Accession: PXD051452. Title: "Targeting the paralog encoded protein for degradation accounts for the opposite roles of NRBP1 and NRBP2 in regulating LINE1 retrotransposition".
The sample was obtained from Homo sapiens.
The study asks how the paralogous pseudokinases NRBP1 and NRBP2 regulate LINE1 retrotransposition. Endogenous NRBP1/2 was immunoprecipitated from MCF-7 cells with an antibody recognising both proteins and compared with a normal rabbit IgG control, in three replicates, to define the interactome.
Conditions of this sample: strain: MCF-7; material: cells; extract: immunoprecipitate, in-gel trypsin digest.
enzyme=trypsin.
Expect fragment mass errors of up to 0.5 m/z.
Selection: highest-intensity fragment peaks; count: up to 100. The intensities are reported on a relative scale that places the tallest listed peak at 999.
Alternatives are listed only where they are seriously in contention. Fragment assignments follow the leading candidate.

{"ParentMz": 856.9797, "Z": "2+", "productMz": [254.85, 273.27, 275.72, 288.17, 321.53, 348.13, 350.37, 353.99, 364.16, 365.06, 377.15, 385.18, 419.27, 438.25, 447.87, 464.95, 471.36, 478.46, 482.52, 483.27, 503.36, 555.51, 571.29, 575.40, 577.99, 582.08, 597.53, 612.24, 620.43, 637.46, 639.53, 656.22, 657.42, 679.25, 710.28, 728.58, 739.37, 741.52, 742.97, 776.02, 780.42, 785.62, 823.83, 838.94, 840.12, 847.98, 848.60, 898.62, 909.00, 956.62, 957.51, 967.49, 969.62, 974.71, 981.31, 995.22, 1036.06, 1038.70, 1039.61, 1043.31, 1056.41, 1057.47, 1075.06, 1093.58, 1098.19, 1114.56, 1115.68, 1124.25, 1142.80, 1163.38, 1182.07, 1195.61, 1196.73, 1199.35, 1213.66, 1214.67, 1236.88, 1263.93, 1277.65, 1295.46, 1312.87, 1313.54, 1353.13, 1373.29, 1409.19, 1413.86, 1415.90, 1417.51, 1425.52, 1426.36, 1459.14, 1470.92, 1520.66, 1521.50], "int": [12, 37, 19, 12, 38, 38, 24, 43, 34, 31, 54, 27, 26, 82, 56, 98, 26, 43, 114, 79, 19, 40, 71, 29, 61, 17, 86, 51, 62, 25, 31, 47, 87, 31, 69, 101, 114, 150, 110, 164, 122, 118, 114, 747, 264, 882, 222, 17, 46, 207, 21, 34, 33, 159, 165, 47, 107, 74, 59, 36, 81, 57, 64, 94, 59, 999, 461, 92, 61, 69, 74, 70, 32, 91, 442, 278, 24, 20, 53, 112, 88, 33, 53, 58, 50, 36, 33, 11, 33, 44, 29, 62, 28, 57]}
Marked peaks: y2 288.17 | a6 571.29 | b7 656.22 | y5 657.42 | y6 728.58 | b8-H2O 739.37 | parent-H2O(2+) 847.98 | y8 956.62 | b10-H2O 967.49 | b11 1056.41 | b11 13C 1057.47 | y10 1114.56 | y10 13C 1115.68 | y11-H2O 1195.61 | b12 1199.35 | y11 1213.66 | y11 13C 1214.67 | y12 1312.87 | y13 1413.86 | y14 1470.92
Putative IDs:
- QNGTVVGTDIAE(me)LLLR	probable
Elemental formula: C74H129N21O25
Calculated mass: 1711.9468 Da
Protein match: Protein transport protein Sec16A (SEC16A, O15027)
Protein positions: 1547-1562
Precursor neutral mass: 1711.945 Da